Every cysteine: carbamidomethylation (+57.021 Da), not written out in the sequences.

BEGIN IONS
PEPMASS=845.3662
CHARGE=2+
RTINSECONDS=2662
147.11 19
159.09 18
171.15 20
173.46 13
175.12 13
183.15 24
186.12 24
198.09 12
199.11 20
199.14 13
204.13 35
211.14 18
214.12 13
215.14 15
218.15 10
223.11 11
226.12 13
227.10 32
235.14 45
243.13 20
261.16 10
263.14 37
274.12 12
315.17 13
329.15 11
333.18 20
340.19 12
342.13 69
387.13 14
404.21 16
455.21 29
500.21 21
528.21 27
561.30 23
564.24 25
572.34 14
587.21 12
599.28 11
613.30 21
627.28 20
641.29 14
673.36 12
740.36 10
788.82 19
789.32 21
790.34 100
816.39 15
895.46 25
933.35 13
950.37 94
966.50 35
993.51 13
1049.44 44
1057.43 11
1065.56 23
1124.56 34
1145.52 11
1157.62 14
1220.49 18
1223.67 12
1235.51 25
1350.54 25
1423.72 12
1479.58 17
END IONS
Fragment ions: 147.11: y1, 204.13: y2, 333.18: y3, 404.21: y4, 564.24: y5, 790.34: y7, 950.37: y8, 1049.44: y9, 1235.51: y10, 1350.54: y11, 1479.58: y12, 788.82: y13^2, 211.14: b2, 340.19: b3, 455.21: b4, 641.29: b5, 740.36: b6, 186.12: y2-H2O, 315.17: y3-H2O, 933.35: y8-NH3, 183.15: a2, 613.30: a5, 199.11: int PQ(deam)-CO, 227.10: int PQ(deam), 342.13: int PQ(deam)D, 387.13: int CPE, 528.21: int PQ(deam)DW, 587.21: int PECAE, 627.28: int PQ(deam)DWV, 159.09: Imm-W, 789.32: y13^2 isotope
Peptide call: LPQ(deam)DWVCPECAEGK
Estimated probability: 0.99
Modified residues: deamidation on Q3; Molecular formula: C72H108N18O25S2; Precursor mass error: +0.2 ppm; Share of listed intensity explained: 60%; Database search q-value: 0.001; Stretches of unproven order: P8-E9

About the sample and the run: Cleaved with trypsin. Fragmentation by HCD; spectra measured on Orbitrap Fusion.